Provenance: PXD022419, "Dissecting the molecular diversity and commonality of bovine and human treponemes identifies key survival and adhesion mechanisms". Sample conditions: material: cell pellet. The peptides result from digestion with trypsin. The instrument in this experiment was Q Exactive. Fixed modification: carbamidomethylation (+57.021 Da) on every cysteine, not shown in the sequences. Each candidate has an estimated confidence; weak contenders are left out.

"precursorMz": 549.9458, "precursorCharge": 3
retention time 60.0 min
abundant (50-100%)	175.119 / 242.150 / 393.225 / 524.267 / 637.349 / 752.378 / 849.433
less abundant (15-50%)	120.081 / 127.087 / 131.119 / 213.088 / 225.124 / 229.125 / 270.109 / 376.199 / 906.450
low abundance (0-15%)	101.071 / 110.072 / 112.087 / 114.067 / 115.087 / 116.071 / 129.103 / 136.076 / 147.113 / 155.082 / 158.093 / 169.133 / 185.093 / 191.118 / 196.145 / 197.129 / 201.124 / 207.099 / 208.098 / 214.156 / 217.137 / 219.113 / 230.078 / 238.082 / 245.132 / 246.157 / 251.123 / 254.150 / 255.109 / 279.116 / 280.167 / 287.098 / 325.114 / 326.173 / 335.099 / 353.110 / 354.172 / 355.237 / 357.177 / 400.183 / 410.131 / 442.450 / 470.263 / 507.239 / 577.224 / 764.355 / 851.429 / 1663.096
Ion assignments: y1 +R 175.119, y2 +A 246.157, y3 +F 393.225, y4 +M 524.267, y5 +L 637.349, y6 +D 752.378, y7 +P 849.433, y8 +G 906.450, b2 +LQ 242.150, b3 +L 355.237, b4 +D 470.263, y1-NH3 158.093, y3-NH3 376.199, y4-NH3 507.239, b2-NH3 225.124, a2 214.156, internal-GP-CO 127.087, internal-GP 155.082, internal-PD-CO 185.093, internal-FA-CO 191.118, internal-PD 213.088, internal-LM-CO 217.137, internal-FA 219.113, internal-DN 230.078, internal-LM 245.132, internal-MF-CO 251.123, internal-GPD 270.109, internal-MF 279.116, internal-DNG 287.098, internal-PDL 326.173, internal-QLD 357.177, internal-LDNG 400.183, imm(Q) 101.071, imm(R-NH3) 112.087, imm(F) 120.081
Best hit: LQLDNGTGPDLMFAR
Probability correct: 99%
Also possible: none
PTMs: none
Theoretical neutral mass: 1646.8086 Da
Mass error: +4.2 ppm
Explained intensity: 80%
Observed mass: 1646.816 Da
Order taken from the database: L1-Q2, N5-T7